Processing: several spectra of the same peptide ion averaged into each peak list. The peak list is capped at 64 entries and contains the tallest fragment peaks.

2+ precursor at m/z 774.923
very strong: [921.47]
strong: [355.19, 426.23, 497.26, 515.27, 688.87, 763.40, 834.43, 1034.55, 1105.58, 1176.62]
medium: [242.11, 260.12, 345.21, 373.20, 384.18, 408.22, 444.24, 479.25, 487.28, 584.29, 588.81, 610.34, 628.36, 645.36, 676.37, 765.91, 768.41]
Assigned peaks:
676.37 y5
763.40 y6
834.43 y7
921.47 y8
1034.55 y9
1105.58 y10
1176.62 y11
588.81 y11 2+
645.36 y12 2+
688.87 y13 2+
260.12 b3
373.20 b4
444.24 b5
515.27 b6
628.36 b7
242.11 b3-H2O
355.19 b4-H2O
426.23 b5-H2O
497.26 b6-H2O
610.34 b7-H2O
768.41 b9-H2O
345.21 a4
487.28 a6
765.91 precursor-H2O 2+
Ranked matches: {"TASIAAISASFERPK": 0.99}
Monoisotopic mass: 1547.8308 Da
Intensity explained: 94%
Bond coverage: 9 of 14

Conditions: Sample origin: Zea mays. Fragmentation method: CID.